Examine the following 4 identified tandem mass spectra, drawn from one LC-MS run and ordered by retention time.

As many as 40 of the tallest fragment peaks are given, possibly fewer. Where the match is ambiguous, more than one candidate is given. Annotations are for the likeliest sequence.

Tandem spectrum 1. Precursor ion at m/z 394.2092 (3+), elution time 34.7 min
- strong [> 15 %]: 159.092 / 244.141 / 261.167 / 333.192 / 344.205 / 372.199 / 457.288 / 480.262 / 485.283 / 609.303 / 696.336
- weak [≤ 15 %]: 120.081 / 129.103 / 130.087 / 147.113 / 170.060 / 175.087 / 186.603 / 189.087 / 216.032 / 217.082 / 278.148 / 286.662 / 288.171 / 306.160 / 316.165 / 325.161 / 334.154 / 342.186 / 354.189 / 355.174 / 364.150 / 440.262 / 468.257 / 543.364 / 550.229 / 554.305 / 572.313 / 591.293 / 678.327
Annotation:
147.113 → y1 +K
333.192 → y2 +W
480.262 → y3 +F
609.303 → y4 +E
696.336 → y5 +S
244.141 → b2 +RS
372.199 → b3 +Q
186.603 → b3(2+)
485.283 → b4 +L
572.313 → b5 +S
286.662 → b5(2+)
129.103 → y1-H2O
130.087 → y1-NH3
316.165 → y2-NH3
591.293 → y4-H2O
678.327 → y5-H2O
354.189 → b3-H2O
355.174 → b3-NH3
468.257 → b4-NH3
554.305 → b5-H2O
278.148 → b5-NH3(2+)
344.205 → a3
457.288 → a4
189.087 → int(SE-CO)
217.082 → int(SE)
306.160 → int(FW-CO)
334.154 → int(FW)
364.150 → int(SEF)
550.229 → int(SEFW)
120.081 → immonium F
159.092 → immonium W
Best match: RSQLSEFWK (high)
Calculated monoisotopic mass: 1179.6037 Da | Explained intensity: 89% | Backbone bonds with an ion: 7 of 8 | Observed mass: 1179.606 Da

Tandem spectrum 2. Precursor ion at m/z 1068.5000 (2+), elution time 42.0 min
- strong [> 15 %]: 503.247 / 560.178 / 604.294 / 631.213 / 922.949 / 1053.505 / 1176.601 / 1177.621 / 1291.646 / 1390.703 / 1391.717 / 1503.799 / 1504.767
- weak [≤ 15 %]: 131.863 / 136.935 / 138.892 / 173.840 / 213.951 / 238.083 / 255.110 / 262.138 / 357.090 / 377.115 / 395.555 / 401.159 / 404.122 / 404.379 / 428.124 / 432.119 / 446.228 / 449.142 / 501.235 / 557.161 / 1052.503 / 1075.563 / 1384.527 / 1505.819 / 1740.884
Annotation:
262.138 → y2 +DK
446.228 → y4 +PS
503.247 → y5 +G
604.294 → y6 +T
1075.563 → y11
1176.601 → y12 +T
1291.646 → y13 +D
1390.703 → y14 +V
1503.799 → y15 +I
922.949 → y18-H2O(2+)
1391.717 → y14 iso1
Best match: SEGC(cam)QAIVDTGTSLITGPSDK (fairly high)
Calculated monoisotopic mass: 2135.0052 Da | Explained intensity: 55% | Backbone bonds with an ion: 9 of 20 | Observed mass: 2134.985 Da

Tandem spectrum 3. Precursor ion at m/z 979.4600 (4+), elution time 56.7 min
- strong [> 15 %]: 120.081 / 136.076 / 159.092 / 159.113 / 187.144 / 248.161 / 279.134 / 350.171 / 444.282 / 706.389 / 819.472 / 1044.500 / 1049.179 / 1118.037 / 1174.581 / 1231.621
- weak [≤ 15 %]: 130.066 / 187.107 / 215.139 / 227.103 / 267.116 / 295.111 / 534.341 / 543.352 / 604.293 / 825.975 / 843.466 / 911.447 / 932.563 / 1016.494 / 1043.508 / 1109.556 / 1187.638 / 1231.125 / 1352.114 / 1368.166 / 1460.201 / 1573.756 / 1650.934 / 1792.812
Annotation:
248.161 → y2 +TK
444.282 → y4 +PV
543.352 → y5 +V
843.466 → y7 +NW
1187.638 → y11
604.293 → y16(3+)
1044.500 → y19(2+) +GGY
1118.037 → y20(2+) +F
1174.581 → y21(2+) +I
1231.125 → y22(2+) +L
1460.201 → y28(2+)
1049.179 → y30(3+) +PE
187.107 → b2 +SV
350.171 → b3 +Y
159.113 → a2
227.103 → int(PE)
267.116 → int(YM-CO)
295.111 → int(YM)
120.081 → immonium F
136.076 → immonium Y
159.092 → immonium W
1231.621 → y22(2+) iso1
Best match: SVYMSSNPEGGAGSELIFGGYDHSHFSGSLNWVPVTK selected as M+1 (fairly high)
Calculated monoisotopic mass: 3912.8054 Da | Explained intensity: 65% | Backbone bonds with an ion: 14 of 36 | Observed mass: 3913.811 Da (M+1 peak)

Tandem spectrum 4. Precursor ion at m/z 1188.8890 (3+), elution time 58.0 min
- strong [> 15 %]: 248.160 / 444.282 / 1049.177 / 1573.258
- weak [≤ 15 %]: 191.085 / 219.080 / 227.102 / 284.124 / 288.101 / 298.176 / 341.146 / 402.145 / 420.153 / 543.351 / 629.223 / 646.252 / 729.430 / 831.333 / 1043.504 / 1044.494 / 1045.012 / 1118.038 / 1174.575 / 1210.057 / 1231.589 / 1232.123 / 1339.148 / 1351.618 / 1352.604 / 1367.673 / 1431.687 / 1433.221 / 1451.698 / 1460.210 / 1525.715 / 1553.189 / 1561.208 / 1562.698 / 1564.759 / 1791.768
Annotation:
248.160 → y2 +TK
444.282 → y4 +PV
543.351 → y5 +V
729.430 → y6 +W
1044.494 → y19(2+)
1118.038 → y20(2+) +F
1174.575 → y21(2+) +I
1339.148 → y24(2+) +SEL
1367.673 → y25(2+) +G
1431.687 → y27(2+) +GA
1460.210 → y28(2+) +G
1573.258 → y30(2+) +PE
219.080 → b2 +MS
420.153 → b4 +SN
646.252 → b6 +PE
831.333 → b9 +GGA
1561.208 → b30(2+)
1451.698 → y28-NH3(2+)
1564.759 → y30-NH3(2+)
288.101 → b3-H2O
402.145 → b4-H2O
629.223 → b6-NH3
1352.604 → b27-H2O(2+)
191.085 → a2
227.102 → int(PE)
284.124 → int(PEG)
298.176 → int(PVT)
341.146 → int(NPE)
Best match: MSSNPEGGAGSELIFGGYDHSHFSGSLNWVPVTK (fairly high)
Calculated monoisotopic mass: 3563.6416 Da | Explained intensity: 78% | Backbone bonds with an ion: 13 of 33 | Observed mass: 3563.645 Da

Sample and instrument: The sample derives from Homo sapiens. Fragmentation | HCD.